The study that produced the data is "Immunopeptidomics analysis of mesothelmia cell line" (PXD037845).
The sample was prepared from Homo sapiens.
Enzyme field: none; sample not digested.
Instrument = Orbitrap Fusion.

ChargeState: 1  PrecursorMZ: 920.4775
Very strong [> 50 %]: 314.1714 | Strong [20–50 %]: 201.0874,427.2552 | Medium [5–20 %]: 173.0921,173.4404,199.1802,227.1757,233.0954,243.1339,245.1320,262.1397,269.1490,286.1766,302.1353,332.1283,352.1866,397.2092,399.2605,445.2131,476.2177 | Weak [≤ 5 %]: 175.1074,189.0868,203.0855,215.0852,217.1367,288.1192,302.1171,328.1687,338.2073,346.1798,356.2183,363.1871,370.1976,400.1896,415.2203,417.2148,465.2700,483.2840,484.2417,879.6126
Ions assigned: 175.1074 y2 +GV, 262.1397 y3 +S, 363.1871 y4 +T, 201.0874 b2 +AE, 314.1714 b3 +L, 427.2552 b4 +L, 476.2177 y5-H2O, 173.0921 a2, 286.1766 a3, 399.2605 a4, 189.0868 int(TS), 199.1802 int(LL-CO), 215.0852 int(MT-H2O), 217.1367 int(LM-CO), 227.1757 int(LL), 233.0954 int(MT), 243.1339 int(EL), 245.1320 int(LM), 328.1687 int(LMT-H2O), 338.2073 int(ELL-H2O), 346.1798 int(LMT), 356.2183 int(ELL)
Leading candidate: AELLMTSGV 99%
Mods: none
Chemical formula: C39H69N9O14S
Calculated mass: 919.4685 Da
Intensity explained: 73%
Residues the ladder does not order: A1-E2, G8-V9